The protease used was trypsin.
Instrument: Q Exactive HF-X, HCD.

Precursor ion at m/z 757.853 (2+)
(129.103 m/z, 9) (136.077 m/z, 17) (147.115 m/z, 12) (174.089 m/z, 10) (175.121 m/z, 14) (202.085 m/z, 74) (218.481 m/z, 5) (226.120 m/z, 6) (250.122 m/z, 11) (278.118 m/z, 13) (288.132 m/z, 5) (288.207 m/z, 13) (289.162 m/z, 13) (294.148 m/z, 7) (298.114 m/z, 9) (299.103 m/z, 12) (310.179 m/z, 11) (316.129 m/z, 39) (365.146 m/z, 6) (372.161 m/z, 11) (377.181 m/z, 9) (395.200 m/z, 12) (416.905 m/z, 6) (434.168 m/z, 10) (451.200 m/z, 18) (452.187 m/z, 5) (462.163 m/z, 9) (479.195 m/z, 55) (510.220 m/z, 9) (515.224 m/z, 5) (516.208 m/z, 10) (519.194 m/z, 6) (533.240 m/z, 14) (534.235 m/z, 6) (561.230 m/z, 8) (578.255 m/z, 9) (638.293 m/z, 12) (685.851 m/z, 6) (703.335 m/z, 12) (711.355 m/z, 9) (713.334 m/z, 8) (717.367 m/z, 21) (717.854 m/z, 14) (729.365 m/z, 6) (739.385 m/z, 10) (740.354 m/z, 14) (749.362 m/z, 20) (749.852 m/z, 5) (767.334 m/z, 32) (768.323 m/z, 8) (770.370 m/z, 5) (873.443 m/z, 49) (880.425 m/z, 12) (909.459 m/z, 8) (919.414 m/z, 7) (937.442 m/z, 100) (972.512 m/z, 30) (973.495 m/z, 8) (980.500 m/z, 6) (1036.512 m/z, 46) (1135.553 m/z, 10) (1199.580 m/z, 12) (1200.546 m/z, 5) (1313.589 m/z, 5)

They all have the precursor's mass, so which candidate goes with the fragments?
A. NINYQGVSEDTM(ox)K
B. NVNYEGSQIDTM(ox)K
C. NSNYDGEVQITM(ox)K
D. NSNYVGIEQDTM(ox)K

D, peptide NSNYVGIEQDTM(ox)K.

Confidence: 99%
Fragment annotation: y8 at 937.442, b2 at 202.085, b4 at 479.195, y8-64 at 873.443, y9 at 1036.512, b3 at 316.129, y6 at 767.334, y9-64 at 972.512, a4 at 451.200, Imm-Y at 136.077, int. NY at 278.118, y1 at 147.115, y10 at 1199.580, b3-17 at 299.103, y3 at 395.200, y7 at 880.425, y6-64 at 703.335, y5 at 638.293, int. NY-28 at 250.122, a2 at 174.089, b4-17 at 462.163, b3-18 at 298.114, b5 at 578.255, y1-18 at 129.103, y4 at 510.220, b5-17 at 561.230, y2 at 294.148, y8-18 at 919.414, a3 at 288.132